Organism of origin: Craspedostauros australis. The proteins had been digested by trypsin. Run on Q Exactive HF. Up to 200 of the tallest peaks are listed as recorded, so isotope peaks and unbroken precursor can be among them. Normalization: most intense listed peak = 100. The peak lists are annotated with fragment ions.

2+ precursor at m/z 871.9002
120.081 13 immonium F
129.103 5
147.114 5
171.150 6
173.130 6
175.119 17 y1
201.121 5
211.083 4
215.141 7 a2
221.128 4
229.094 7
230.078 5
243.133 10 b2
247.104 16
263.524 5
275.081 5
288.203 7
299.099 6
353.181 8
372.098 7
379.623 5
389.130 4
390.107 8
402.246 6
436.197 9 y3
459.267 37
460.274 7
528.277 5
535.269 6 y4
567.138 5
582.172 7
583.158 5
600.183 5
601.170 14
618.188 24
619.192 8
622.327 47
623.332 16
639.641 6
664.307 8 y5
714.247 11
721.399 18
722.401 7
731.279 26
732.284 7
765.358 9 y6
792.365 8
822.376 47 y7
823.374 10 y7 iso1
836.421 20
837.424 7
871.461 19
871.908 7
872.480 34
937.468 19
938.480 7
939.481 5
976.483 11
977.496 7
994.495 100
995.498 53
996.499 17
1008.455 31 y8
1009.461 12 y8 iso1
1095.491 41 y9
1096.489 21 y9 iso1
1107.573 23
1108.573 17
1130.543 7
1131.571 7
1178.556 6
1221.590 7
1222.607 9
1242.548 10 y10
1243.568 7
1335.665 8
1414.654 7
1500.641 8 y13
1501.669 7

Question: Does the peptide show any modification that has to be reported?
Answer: Yes. The peptide carries the following: carbamidomethylation on C13.

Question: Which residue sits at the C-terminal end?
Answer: Arginine (R).

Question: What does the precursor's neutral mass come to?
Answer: 1741.786 Da, calculated as (m/z − 1.00728) × 2.

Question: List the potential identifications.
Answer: LESGNFSWGTEVC[Carbamidomethyl]TR (confidence 90%)

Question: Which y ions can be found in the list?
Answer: y1, y3, y4, y5, y6, y7, y8, y9, y10 and y13.

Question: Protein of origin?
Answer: 40S ribosomal protein S8 (CAUS1442_LOCUS1230, A0A7R9WM72), residues 60 to 74.